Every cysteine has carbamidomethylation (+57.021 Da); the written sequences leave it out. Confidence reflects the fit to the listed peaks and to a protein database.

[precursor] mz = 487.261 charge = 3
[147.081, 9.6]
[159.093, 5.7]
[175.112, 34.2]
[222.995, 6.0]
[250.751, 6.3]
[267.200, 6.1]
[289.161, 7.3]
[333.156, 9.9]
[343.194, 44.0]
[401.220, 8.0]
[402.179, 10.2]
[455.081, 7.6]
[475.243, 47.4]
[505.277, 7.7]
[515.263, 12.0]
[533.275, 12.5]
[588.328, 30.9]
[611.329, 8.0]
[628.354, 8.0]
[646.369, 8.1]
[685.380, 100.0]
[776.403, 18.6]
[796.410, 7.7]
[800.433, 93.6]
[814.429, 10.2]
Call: FANSLLEPLWNR
Conf.: possible
Close rivals: FANSILEPLWNR (possible)
These differ only by I and L, which have the same mass.
Observed mass: 1458.761 Da
Labelled peaks for the leading candidate: 685.380 y5, 475.243 y3, 343.194 y5(2+), 588.328 y4, 533.275 b5, 515.263 b5-H2O, 402.179 b4-H2O, 814.429 y6, 333.156 b3, 628.354 b6-H2O, 796.410 y6-H2O, 505.277 a5, 289.161 y2, 159.093 imm(W)

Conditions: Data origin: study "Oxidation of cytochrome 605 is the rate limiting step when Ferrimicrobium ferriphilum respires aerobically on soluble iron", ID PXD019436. Source organism: Ferrimicrobium acidiphilum DSM 19497. Sample details: strain: DSM 19497; material: cells. Proteolysis: trypsin. Fragment spectra were generated by HCD and measured on Orbitrap Fusion.